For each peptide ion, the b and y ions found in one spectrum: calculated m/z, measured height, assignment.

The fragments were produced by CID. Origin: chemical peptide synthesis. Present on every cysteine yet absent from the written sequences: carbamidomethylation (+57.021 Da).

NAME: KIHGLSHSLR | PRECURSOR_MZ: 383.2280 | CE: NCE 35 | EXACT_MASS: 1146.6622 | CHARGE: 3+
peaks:
[121.597 8] b2++
[175.119 374] y1+
[188.121 114] y3++
[190.126 26] b3++
[242.186 502] b2+
[256.651 1249] y4++
[275.179 307] b5++
[288.203 359] y2+
[300.167 1215] y5++
[318.695 724] b6++
[356.709 448] y6++
[375.235 2727] y3+
[379.245 293] b3+
[387.224 84] b7++
[430.741 279] b8++
[436.267 158] b4+
[453.749 10000] y8++
[487.283 257] b9++
[510.291 6621] y9++
[512.294 541] y4+
[549.351 244] b5+
[599.326 614] y5+
[636.383 244] b6+
[712.410 230] y6+
[769.432 729] y7+
[773.442 17] b7+
[860.474 7] b8+
[906.490 7] y8+

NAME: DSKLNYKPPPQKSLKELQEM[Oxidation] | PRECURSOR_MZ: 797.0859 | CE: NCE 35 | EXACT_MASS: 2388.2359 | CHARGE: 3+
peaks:
[279.648 25] b5++
[295.096 698] y2+
[331.161 355] b3+
[361.179 55] b6++
[397.192 24] y6++
[423.154 307] y3+
[425.227 63] b7++
[444.245 1392] b4+
[497.250 51] y8++
[522.280 181] b9++
[536.238 374] y4+
[558.288 578] b5+
[561.297 247] y9++
[625.326 91] y10++
[634.835 295] b11++
[665.281 804] y5+
[673.853 1133] y11++
[698.883 2291] b12++
[721.352 1439] b6+
[722.379 2844] y12++
[742.399 3745] b13++
[770.906 10000] y13++
[798.941 70] b14++
[834.953 2654] y14++
[849.446 2480] b7+
[862.988 921] b15++
[906.460 607] y7+
[916.485 2603] y15++
[927.510 751] b16++
[946.499 406] b8+
[973.506 7393] y16++
[984.052 1924] b17++
[993.492 2622] y8+
[1030.048 7759] y17++
[1043.552 209] b9+
[1048.081 4314] b18++
[1094.096 85] y18++
[1112.602 2822] b19++
[1121.587 736] y9+
[1137.612 54] y19++
[1140.605 67] b10+
[1249.646 155] y10+
[1268.663 282] b11+
[1346.698 304] y11+
[1396.758 58] b12+
[1443.751 193] y12+
[1540.804 830] y13+
[1668.899 5] y14+
[1724.969 3] b15+

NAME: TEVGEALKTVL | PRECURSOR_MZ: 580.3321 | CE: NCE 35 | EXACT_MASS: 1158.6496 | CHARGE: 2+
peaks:
[231.170 3809] y2+
[287.202 24] y5++
[330.166 1299] b3+
[332.218 436] y3+
[387.187 275] b4+
[387.242 275] y7++
[414.727 345] b8++
[415.753 227] y8++
[460.313 3125] y4+
[514.785 4963] b10++
[516.230 1008] b5+
[573.397 2] y5+
[587.267 616] b6+
[644.434 2100] y6+
[700.351 2876] b7+
[773.477 765] y7+
[828.446 2383] b8+
[830.498 4124] y8+
[929.494 10000] b9+
[929.567 10000] y9+
[1028.562 4324] b10+
[1058.609 17] y10+

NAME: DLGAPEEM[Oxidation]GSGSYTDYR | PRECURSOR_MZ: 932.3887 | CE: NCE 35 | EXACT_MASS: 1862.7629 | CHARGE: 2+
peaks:
[286.140 156] b3+
[338.182 1030] y2+
[357.177 553] b4+
[453.209 303] y3+
[454.230 93] b5+
[503.217 87] y9++
[554.257 457] y4+
[583.272 230] b6+
[641.256 70] y11++
[705.778 11] y12++
[712.315 173] b7+
[717.320 384] y5+
[754.304 10000] y13++
[789.822 1083] y14++
[804.352 468] y6+
[818.333 2480] y15++
[859.350 482] b8+
[861.374 831] y7+
[874.875 248] y16++
[916.372 253] b9+
[948.406 313] y8+
[1003.404 197] b10+
[1005.427 938] y9+
[1060.425 90] b11+
[1147.457 104] b12+
[1152.463 522] y10+
[1281.505 599] y11+
[1310.521 299] b13+
[1410.548 252] y12+
[1411.568 241] b14+
[1507.601 2764] y13+
[1526.595 543] b15+
[1578.638 57] y14+
[1635.659 9] y15+
[1689.658 77] b16+